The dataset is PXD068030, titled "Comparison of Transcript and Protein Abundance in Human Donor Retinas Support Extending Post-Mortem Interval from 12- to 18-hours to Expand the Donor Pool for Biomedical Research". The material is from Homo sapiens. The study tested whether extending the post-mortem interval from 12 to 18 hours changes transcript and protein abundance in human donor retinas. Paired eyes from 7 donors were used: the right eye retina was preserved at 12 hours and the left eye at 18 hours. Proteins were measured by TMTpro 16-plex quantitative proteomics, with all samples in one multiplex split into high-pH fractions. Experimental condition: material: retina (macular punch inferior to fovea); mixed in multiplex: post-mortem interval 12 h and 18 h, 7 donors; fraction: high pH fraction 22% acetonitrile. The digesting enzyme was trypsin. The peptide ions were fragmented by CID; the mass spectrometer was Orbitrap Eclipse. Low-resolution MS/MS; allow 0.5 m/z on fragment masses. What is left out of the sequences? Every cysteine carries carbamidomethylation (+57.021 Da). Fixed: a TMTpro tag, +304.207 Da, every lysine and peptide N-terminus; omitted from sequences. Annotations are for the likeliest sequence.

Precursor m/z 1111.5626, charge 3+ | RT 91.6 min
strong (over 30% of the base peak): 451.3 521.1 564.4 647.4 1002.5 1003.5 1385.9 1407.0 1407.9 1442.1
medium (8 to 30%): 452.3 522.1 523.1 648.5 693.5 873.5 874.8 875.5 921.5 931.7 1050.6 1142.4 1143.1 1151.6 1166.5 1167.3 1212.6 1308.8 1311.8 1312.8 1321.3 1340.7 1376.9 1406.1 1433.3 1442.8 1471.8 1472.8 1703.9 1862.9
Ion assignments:
451.3: y1+
564.4: y2+
693.5: y3+
921.5: y5+
1050.6: y6+
1311.8: y8+
1471.8: y9+
1166.5: y17++
647.4: b3+
873.5: b5+
1002.5: b6+
1212.6: b8+
1340.7: b9+
931.7: b14++
1142.4: b17++
1442.1: b22++
874.8: b13++ or y11++
452.3: y1+ 13C
648.5: b3+ 13C
1003.5: b6+ 13C
1472.8: y9+ 13C
Sequences that fit:
- NLDPEEPIQTSGYICNFEDLEIK - confident
Molecular formula: C135[13C]14H232N30[15N]4O49S | Calculated mass: 3331.6779 Da | Precursor mass error: -3.6 ppm | Bond coverage: 12 of 22 | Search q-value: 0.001 | Protein: WD repeat-containing protein 35 (WDR35, Q9P2L0) | Taxon: Homo sapiens | Residues the ladder does not order: N1-D3, P4-E5, P7-I8, T10-I14, N16-F17, D19-L20